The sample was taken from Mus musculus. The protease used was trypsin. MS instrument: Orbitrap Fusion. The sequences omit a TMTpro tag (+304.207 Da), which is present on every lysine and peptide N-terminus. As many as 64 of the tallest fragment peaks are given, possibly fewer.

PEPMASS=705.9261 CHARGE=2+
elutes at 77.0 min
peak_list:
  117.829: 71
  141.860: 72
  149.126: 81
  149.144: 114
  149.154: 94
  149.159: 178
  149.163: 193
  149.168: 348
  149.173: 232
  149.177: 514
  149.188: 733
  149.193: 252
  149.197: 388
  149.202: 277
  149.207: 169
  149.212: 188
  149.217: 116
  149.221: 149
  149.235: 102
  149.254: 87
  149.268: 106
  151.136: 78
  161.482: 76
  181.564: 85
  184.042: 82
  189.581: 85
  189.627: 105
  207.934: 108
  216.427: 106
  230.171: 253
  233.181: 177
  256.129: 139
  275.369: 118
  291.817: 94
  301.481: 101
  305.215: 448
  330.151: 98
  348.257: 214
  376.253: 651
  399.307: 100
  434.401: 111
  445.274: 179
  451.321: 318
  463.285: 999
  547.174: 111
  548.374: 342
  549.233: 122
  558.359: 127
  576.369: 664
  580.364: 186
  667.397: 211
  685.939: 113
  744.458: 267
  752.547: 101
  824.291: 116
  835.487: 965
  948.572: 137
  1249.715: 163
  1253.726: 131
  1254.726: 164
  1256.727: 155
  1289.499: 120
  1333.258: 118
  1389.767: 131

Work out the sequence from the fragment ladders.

Precursor record: m/z 705.9261 | charge 2+ | neutral mass 1409.838 Da.

Series: y; read from: C-terminus; start: water plus a proton (19.018):
y1 451.321: +432.303 = K(+304.21)
y2 580.364: +129.043 = E
y3 667.397: +87.033 = S
y5 835.487: +168.090 = maybe A + P; order not shown
y6 948.572: +113.085 = L/I
Final y -> MH+: 462.27 = maybe A + S, or G + T, after taking off the terminal +304.21; order not shown

b ions, from the N-terminus, starting at a proton (1.007):
b1 376.253: +375.246 = A with the terminal +304.21
b2 463.285: +87.032 = S
b3 576.369: +113.084 = L/I
b5 744.458: +168.089 = maybe A + P; order not shown
Final b -> MH+ less water: 648.38 = an unread stretch

That gives ASL{168.089}SEK; these steps do not settle the rest. L = Leu or Ile.

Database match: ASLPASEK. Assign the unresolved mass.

168.089: PA, 168.090 by calculation
Total: 1409.838 Da calculated, 1409.838 Da from the precursor.

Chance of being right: 99%
Peak annotations: {"256.129": "int PAS", "305.215": "whole tag", "348.257": "a1", "376.253": "b1", "445.274": "b2-H2O", "451.321": "y1", "463.285": "b2", "548.374": "a3", "558.359": "b3-H2O", "576.369": "b3", "580.364": "y2", "667.397": "y3", "744.458": "b5", "835.487": "y5", "948.572": "y6"}